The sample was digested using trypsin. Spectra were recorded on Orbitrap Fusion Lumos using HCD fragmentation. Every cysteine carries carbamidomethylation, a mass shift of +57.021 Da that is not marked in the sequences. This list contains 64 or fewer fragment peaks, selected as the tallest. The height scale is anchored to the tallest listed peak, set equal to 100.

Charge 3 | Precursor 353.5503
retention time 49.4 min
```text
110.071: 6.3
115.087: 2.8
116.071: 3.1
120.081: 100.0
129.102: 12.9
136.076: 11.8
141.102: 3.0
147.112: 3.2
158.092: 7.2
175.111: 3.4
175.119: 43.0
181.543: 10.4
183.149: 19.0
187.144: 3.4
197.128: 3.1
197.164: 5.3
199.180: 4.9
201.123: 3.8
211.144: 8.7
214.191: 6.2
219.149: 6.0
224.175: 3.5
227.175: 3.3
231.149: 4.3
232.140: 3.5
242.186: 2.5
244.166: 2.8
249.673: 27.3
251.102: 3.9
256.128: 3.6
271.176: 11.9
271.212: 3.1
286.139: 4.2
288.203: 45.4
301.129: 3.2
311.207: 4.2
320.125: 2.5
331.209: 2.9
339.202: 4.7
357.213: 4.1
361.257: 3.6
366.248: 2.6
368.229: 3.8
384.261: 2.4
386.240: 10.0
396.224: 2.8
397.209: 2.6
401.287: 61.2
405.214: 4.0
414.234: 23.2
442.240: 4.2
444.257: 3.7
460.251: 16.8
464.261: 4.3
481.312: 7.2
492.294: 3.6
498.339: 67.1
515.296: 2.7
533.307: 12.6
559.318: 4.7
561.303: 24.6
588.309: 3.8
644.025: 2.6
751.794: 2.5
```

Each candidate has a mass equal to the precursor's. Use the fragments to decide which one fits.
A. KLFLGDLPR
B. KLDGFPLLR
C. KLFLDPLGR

It is B, KLDGFPLLR. b and y ions with a match: 2 for A, 9 for B and 3 for C.

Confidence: secure, 99%
Matched peaks: 175.119 -> y1; 288.203 -> y2; 401.287 -> y3; 498.339 -> y4; 249.673 -> y4(2+); 242.186 -> b2; 357.213 -> b3; 414.234 -> b4; 561.303 -> b5; 158.092 -> y1-17; 271.176 -> y2-17; 384.261 -> y3-17; 481.312 -> y4-17; 224.175 -> b2-18; 339.202 -> b3-18; 396.224 -> b4-18; 397.209 -> b4-17; 214.191 -> a2; 386.240 -> a4; 533.307 -> a5; 183.149 -> int(PL-28); 199.180 -> int(LL-28); 211.144 -> int(PL); 227.175 -> int(LL); 286.139 -> int(LDG); 320.125 -> int(DGF); 120.081 -> F immonium